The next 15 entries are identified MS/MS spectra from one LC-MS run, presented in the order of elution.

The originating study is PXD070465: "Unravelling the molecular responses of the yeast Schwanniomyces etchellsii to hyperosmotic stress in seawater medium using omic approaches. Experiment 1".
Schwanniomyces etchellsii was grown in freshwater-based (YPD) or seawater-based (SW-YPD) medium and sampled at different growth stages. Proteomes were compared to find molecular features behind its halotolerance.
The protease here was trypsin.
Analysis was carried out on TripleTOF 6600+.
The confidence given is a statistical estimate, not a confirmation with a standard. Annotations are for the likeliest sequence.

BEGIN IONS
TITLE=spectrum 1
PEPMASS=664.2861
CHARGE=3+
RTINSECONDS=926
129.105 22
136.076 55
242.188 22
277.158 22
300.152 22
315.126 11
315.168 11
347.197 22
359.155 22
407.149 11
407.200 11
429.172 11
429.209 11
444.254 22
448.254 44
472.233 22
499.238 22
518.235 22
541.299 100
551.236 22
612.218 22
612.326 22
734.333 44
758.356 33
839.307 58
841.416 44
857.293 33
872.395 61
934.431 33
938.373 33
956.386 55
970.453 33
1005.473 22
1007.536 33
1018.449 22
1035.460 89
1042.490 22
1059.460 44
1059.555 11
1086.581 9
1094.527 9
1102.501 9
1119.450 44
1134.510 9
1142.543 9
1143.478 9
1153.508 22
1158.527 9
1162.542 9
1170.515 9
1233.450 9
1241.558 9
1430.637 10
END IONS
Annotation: [(136.076, "immonium Y"), (277.158, "y2-17"), (359.155, "DGSV internal"), (448.254, "y4"), (518.235, "y8^2"), (758.356, "y6"), (839.307, "b9-18"), (872.395, "y7"), (938.373, "b10-18"), (956.386, "b10"), (1035.460, "y8"), (1119.450, "b11")]
Suggested sequence: TGHC(+57.02)AADGSVYNM(+15.99)YPGFK (prob. 90%)
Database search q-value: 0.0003

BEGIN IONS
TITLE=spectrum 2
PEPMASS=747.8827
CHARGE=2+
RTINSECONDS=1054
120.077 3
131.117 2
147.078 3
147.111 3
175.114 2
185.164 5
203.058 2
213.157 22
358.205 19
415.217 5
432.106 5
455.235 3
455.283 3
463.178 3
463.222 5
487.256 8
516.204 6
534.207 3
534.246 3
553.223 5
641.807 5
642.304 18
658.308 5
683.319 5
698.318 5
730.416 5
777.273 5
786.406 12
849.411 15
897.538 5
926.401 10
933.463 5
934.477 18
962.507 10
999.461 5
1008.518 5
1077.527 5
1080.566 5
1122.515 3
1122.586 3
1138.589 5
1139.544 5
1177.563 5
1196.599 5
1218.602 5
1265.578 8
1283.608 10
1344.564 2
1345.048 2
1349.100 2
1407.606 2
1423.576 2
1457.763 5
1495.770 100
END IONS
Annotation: [(120.077, "immonium F"), (147.111, "y1"), (185.164, "a2"), (213.157, "b2"), (358.205, "y3"), (415.217, "b4"), (487.256, "y4"), (641.807, "y11^2"), (786.406, "y7"), (933.463, "y8"), (1008.518, "b9"), (1080.566, "y9"), (1177.563, "y10-18"), (1265.578, "y11-17")]
Suggested sequence: LVSDFFNGKEPNK (prob. 99%)
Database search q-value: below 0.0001

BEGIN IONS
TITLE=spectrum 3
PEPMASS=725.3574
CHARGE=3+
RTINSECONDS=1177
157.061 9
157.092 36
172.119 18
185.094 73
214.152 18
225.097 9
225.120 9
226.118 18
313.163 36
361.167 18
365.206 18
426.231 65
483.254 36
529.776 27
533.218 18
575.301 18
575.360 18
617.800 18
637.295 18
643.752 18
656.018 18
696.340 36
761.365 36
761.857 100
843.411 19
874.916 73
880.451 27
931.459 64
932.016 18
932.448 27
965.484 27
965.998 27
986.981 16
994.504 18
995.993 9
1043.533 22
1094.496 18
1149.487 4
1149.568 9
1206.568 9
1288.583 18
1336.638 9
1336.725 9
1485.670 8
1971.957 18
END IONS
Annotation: [(185.094, "b2"), (426.231, "b4"), (483.254, "b5"), (575.360, "y5"), (761.365, "y13^2"), (874.916, "y16^2"), (880.451, "y8"), (931.459, "y17^2"), (986.981, "y18-17^2"), (1043.533, "y9"), (1971.957, "y18-18")]
Suggested sequence: SPQLGGIPHDEYGM(+15.99)TTLSVR (prob. 90%)
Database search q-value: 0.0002

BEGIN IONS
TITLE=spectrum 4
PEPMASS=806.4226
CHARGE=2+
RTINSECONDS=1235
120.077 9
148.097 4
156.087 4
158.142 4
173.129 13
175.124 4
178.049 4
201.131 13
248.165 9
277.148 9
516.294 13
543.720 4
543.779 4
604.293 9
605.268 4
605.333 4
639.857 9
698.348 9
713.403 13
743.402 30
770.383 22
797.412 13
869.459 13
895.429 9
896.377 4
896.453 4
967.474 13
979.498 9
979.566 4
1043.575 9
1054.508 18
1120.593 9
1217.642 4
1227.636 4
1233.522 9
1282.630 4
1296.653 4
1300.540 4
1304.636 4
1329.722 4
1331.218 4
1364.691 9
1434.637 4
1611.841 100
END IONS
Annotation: [(248.165, "y2"), (639.857, "y12^2"), (713.403, "y13^2"), (743.402, "y7"), (770.383, "b7"), (797.412, "precursor-18^2"), (869.459, "b8"), (1120.593, "b11-18"), (1217.642, "b12-18"), (1364.691, "b13")]
Suggested sequence: ADFVSLHVPATPETK (prob. 90%)
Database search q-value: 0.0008

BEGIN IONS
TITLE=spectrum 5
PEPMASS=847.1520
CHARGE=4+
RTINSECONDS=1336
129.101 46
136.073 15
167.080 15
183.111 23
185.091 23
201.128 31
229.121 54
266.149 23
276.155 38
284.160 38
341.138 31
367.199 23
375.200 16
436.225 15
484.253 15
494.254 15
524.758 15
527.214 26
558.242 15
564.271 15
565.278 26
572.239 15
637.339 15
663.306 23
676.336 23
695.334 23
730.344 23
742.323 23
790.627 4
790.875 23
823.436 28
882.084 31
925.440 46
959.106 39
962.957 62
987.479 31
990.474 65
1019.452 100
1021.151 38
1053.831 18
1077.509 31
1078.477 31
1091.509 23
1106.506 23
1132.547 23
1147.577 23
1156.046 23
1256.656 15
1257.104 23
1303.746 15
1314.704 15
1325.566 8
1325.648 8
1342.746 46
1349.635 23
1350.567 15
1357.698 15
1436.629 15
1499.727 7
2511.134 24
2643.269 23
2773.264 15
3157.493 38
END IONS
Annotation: [(129.101, "y1-18"), (136.073, "immonium Y"), (229.121, "b2"), (266.149, "PSV-18 internal"), (276.155, "y2"), (284.160, "PSV internal"), (494.254, "b5-18"), (524.758, "y9^2"), (565.278, "y10-18^2"), (962.957, "y17^2"), (1091.509, "y19^2"), (1147.577, "y10"), (1156.046, "y20^2"), (1349.635, "y12"), (2773.264, "y24"), (3157.493, "y28")]
Suggested sequence: IDPSVTMMTVEEKPDVTYSDVGGC(+57.02)KEQIEK (prob. 90%)
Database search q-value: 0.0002

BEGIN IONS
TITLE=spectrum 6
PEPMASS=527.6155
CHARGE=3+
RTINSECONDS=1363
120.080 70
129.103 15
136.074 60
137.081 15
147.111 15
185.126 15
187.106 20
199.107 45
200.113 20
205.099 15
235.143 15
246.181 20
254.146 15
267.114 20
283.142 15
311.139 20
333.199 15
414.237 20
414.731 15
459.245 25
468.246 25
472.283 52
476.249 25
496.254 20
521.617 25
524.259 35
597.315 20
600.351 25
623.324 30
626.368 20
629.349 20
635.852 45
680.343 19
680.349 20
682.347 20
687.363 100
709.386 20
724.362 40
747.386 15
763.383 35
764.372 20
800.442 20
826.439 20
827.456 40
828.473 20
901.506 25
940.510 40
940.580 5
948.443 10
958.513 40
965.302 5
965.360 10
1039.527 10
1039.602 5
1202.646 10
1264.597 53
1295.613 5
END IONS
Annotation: [(120.080, "immonium F"), (129.103, "y1-18"), (136.074, "immonium Y"), (147.111, "y1"), (205.099, "b2"), (246.181, "y2"), (472.283, "y4"), (496.254, "a5"), (521.617, "precursor-18^3"), (524.259, "b5"), (623.324, "b6"), (680.343, "b7"), (680.349, "y13-17^2"), (687.363, "y6"), (763.383, "b8-18"), (800.442, "y7"), (901.506, "y8"), (940.510, "y9-18"), (958.513, "y9"), (1202.646, "y11-18")]
Suggested sequence: FGGVYVGTLSQPEVK (prob. 99%)
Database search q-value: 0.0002

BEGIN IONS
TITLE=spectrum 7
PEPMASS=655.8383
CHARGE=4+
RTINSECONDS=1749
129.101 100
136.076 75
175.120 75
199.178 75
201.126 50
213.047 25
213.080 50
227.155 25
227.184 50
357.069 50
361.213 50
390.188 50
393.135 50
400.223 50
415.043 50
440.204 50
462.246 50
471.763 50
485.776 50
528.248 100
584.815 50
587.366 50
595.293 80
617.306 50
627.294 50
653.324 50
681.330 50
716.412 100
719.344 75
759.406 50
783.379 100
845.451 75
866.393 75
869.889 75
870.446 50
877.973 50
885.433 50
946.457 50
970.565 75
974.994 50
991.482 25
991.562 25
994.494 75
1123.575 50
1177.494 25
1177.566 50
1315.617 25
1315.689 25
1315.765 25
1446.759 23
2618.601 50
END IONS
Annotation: [(136.076, "immonium Y"), (175.120, "y1"), (471.763, "y7^2"), (587.366, "y4"), (653.324, "b12^2"), (716.412, "y5"), (719.344, "b7-18"), (783.379, "b14^2"), (845.451, "y6"), (866.393, "b8"), (877.973, "y14^2"), (1315.689, "y10")]
Suggested sequence: KAFDTSSEPDVKPYLPEEILWR (prob. 90%)
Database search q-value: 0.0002

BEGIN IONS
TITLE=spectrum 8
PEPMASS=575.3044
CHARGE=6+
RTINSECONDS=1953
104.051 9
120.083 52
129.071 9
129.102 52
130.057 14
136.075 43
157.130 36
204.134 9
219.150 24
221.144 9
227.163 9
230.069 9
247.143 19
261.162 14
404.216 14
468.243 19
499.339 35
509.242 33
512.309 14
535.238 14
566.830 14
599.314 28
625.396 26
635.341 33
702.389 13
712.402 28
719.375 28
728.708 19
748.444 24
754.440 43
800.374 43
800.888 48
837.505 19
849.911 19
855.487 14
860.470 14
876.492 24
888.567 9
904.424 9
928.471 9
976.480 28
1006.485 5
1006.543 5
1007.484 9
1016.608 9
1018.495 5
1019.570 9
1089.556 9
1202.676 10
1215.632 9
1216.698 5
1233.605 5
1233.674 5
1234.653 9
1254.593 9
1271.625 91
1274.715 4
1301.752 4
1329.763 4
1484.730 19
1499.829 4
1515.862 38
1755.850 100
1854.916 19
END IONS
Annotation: [(104.051, "immonium M"), (120.083, "immonium F"), (136.075, "immonium Y"), (512.309, "b4"), (625.396, "b5"), (754.440, "b6"), (800.374, "y13^2"), (849.911, "y14^2"), (855.487, "b7"), (1215.632, "b10-18"), (1254.593, "y10-17"), (1271.625, "y10"), (1484.730, "y12"), (1755.850, "y15"), (1854.916, "y16")]
Suggested sequence: LRELLETYQSIFVVGVDNVSSQQMHEIRR (prob. 90%)
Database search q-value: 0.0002

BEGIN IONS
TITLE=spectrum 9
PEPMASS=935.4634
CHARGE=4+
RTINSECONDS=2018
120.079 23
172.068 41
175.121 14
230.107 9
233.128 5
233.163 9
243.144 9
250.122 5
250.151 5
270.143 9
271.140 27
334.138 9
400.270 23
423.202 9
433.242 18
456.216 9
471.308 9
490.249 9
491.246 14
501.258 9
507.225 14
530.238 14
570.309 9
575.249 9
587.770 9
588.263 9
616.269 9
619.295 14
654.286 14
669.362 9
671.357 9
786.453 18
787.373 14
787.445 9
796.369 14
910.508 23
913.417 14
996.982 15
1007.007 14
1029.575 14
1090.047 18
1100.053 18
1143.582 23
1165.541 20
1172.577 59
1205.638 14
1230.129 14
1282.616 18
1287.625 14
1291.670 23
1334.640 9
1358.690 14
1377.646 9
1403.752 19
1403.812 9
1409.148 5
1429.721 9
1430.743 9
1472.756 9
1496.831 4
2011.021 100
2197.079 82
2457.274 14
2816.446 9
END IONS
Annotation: [(120.079, "immonium F"), (243.144, "a3"), (271.140, "b3"), (334.138, "FGE internal"), (423.202, "FFQ internal"), (433.242, "y4"), (507.225, "TNYQ internal"), (570.309, "y5"), (616.269, "b6-17"), (669.362, "y6"), (796.369, "b7"), (910.508, "y8"), (1090.047, "y20-18^2"), (1165.541, "b11-18"), (1172.577, "y21^2"), (1282.616, "b12"), (1291.670, "y11"), (2011.021, "y18"), (2197.079, "y20"), (2457.274, "y22")]
Suggested sequence: GNVFTNYQTGTVLFGEPATNAQHSFFQLVHQGTK (prob. 90%)
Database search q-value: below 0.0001

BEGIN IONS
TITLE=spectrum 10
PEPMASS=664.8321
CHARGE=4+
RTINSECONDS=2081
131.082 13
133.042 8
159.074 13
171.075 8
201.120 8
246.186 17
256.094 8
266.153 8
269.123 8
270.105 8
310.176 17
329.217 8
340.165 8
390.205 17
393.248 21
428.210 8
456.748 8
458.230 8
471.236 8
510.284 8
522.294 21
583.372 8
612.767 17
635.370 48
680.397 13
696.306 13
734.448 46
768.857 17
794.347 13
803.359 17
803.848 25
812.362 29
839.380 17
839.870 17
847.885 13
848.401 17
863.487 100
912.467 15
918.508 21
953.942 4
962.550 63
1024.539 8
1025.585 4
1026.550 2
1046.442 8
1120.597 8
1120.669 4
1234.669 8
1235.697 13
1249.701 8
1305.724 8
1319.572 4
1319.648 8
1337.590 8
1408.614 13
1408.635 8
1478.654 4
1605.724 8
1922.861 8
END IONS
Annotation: [(390.205, "IEF internal"), (393.248, "y3"), (522.294, "y4"), (612.767, "b10^2"), (635.370, "y5"), (696.306, "b12-17^2"), (734.448, "y6"), (768.857, "b13^2"), (803.359, "b14-18^2"), (803.848, "b14-17^2"), (812.362, "b14^2"), (839.380, "b15-17^2"), (847.885, "b15^2"), (863.487, "y7"), (912.467, "y16-17^2"), (962.550, "y8"), (1319.572, "b11-18"), (1337.590, "b11"), (1408.635, "b12"), (1605.724, "b14-18"), (1922.861, "b17")]
Suggested sequence: QYSHGKDMNYIAQSAVEVIEFVK (prob. 99%)
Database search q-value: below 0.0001

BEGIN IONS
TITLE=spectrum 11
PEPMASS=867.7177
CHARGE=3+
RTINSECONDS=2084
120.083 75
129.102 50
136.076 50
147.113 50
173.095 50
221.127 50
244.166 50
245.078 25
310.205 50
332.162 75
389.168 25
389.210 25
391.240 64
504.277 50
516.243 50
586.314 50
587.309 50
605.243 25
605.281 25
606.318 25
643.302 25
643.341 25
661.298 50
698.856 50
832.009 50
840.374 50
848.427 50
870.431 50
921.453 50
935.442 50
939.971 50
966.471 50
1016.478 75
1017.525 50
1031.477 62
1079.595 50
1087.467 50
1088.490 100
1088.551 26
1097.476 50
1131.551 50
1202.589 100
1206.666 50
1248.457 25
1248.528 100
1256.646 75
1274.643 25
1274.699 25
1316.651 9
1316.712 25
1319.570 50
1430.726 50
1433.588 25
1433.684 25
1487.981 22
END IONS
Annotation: [(120.083, "immonium F"), (221.127, "a2"), (516.243, "y8^2"), (643.302, "y5-18"), (661.298, "y5"), (966.471, "b9"), (1031.477, "y8"), (1088.490, "y9"), (1097.476, "b10"), (1248.528, "y10"), (1319.570, "y11"), (1433.588, "y12")]
Suggested sequence: TFEDFGGIVMANAC(+57.02)GPC(+57.02)IGQWDR (prob. 90%)
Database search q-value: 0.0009

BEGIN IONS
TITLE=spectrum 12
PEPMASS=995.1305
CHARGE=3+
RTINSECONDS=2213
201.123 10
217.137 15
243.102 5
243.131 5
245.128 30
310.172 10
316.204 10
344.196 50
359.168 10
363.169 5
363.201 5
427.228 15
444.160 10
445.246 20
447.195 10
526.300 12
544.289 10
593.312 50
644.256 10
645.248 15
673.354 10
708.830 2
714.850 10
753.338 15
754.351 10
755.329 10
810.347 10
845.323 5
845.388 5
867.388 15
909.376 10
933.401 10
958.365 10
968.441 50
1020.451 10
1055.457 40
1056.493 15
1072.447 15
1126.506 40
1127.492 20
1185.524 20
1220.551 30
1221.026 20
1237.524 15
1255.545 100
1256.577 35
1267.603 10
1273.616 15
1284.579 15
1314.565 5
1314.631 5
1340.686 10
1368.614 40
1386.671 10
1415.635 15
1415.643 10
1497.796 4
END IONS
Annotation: [(201.123, "b2"), (245.128, "PF internal"), (310.172, "y2"), (344.196, "VPF internal"), (427.228, "b4-18"), (445.246, "b4"), (526.300, "b5-18"), (593.312, "y4"), (753.338, "y5"), (867.388, "y6"), (968.441, "y7"), (1055.457, "y8"), (1126.506, "y9"), (1220.551, "y21^2"), (1237.524, "y10-18"), (1255.545, "y10"), (1368.614, "y11")]
Suggested sequence: TVPFVPISGWNGDNMIEASTNC(+57.02)PWYK (prob. 90%)
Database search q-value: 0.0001

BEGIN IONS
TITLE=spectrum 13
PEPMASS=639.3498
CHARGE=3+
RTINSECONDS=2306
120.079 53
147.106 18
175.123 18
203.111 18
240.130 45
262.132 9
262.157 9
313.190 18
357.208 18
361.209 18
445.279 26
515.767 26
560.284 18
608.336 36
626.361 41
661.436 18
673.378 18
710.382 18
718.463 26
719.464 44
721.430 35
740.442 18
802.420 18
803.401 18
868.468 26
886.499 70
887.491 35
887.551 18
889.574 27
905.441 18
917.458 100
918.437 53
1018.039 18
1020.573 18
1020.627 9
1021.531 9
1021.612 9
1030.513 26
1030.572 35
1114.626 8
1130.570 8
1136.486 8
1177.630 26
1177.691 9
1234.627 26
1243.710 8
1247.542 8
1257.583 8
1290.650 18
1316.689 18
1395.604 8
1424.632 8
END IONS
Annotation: [(120.079, "immonium F"), (240.130, "b2-18"), (357.208, "y4-17"), (361.209, "b7-18^2"), (445.279, "y5"), (515.767, "y10^2"), (608.336, "b6-18"), (626.361, "b6"), (673.378, "y7"), (721.430, "b7-18"), (802.420, "y8"), (886.499, "b8"), (917.458, "y9"), (1114.626, "b10"), (1177.630, "y11")]
Suggested sequence: EKSPAIIFIDELDAIGGK (prob. 90%)
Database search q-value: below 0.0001

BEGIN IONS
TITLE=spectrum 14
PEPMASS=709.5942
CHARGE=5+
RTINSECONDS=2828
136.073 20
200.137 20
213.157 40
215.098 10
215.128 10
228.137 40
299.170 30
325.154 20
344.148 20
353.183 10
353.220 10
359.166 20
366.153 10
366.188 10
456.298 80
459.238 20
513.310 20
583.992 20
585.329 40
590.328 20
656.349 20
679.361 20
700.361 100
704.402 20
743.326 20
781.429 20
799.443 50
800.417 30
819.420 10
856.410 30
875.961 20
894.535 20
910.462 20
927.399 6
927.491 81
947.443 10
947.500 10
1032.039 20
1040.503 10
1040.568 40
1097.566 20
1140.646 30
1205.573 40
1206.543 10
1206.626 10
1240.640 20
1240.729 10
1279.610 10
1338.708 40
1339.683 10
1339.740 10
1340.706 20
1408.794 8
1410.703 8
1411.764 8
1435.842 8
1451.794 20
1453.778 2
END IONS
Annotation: [(200.137, "a2"), (228.137, "b2"), (299.170, "b3"), (456.298, "y4"), (585.329, "y5"), (700.361, "y6"), (704.402, "b13^2"), (781.429, "y7-18"), (799.443, "y7"), (894.535, "b9"), (910.462, "y8-17"), (927.491, "y8"), (1040.568, "y9")]
Suggested sequence: VQALQLGLALRDEVQDLEAAGITVIQVDEPAIR (prob. 90%)
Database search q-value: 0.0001

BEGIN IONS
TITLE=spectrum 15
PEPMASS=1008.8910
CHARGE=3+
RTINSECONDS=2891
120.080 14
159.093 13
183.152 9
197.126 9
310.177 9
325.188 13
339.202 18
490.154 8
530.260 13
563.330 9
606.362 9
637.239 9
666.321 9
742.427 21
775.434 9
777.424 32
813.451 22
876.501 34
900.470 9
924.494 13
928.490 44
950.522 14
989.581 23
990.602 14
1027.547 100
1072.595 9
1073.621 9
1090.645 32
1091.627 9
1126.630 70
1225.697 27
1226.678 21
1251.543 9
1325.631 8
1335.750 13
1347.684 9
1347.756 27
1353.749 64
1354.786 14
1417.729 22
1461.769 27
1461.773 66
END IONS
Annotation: [(325.188, "NPI internal"), (339.202, "PIQ internal"), (530.260, "y5"), (742.427, "y7"), (777.424, "b7"), (813.451, "y8"), (876.501, "b8"), (900.470, "b16^2"), (928.490, "y9"), (989.581, "b9"), (1027.547, "y10"), (1072.595, "b10-18"), (1090.645, "b10"), (1126.630, "y11"), (1225.697, "y12"), (1335.750, "y13-18"), (1353.749, "y13"), (1461.769, "b13")]
Suggested sequence: HALEIVNVLTEQNPIQVVVDAIVNSGPR (prob. 90%)
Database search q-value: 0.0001